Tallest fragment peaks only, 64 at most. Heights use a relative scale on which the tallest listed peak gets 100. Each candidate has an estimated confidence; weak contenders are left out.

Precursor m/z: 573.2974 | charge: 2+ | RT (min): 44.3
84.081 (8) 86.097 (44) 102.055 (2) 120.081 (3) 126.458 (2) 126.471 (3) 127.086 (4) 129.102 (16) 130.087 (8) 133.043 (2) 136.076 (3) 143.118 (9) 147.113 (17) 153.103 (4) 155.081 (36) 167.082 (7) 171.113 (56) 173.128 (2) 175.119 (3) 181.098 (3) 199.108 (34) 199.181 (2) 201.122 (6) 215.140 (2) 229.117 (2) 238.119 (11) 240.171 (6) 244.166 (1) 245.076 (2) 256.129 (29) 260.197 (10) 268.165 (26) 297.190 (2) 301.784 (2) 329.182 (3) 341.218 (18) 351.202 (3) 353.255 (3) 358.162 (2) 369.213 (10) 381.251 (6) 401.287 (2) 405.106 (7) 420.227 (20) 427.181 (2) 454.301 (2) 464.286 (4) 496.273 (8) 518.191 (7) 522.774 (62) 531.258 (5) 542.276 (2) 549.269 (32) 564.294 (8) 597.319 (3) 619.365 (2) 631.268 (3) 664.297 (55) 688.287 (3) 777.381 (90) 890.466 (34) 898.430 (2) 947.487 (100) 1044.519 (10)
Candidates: {"TPGLLDEC[+57.0215]LK": "99%"}
Modifications: carbamidomethylation on C8; Elemental formula: C49H84N12O17S; Calculated monoisotopic mass: 1144.5798 Da; Backbone bonds with an ion: 9 of 9; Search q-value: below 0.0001; Protein match: prephenate dehydrogenase (NADP(+)) (SMACR_01902, A0A8S8ZX30); Position in protein: 465-474; Taxon: Sordaria macrospora; Observed mass: 1144.580 Da
Matched peaks:
147.11 → y1+
260.20 → y2+
420.23 → y3+
549.27 → y4+
664.30 → y5+
777.38 → y6+
890.47 → y7+
947.49 → y8+
522.77 → y9++
199.11 → b2+
256.13 → b3+
369.21 → b4+
597.32 → b6+
129.10 → y1-H2O+
130.09 → y1-NH3+
531.26 → y4-H2O+
181.10 → b2-H2O+
238.12 → b3-H2O+
351.20 → b4-H2O+
464.29 → b5-H2O+
171.11 → a2+
341.22 → a4+
564.29 → prec-H2O++
127.09 → internal PG-CO
155.08 → internal PG
201.12 → internal LD-CO
229.12 → internal LD
245.08 → internal DE
268.17 → internal PGL
358.16 → internal LDE
381.25 → internal PGLL
405.11 → internal DEC[+57.0215]
496.27 → internal PGLLD
518.19 → internal LDEC[+57.0215]
84.08 → immonium K-NH3
86.10 → immonium L/I
102.06 → immonium E
133.04 → immonium C(cam)

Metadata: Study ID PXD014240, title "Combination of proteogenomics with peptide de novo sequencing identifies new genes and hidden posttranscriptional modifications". Sample: Sordaria macrospora. Sample details: strain: R19027 (wild type); genotype: wild type; genome: PRJNA391581; material: mycelium; time: 7 days; medium: BMM liquid medium; method: trypsin digestion, pH 8. Proteolysis: trypsin.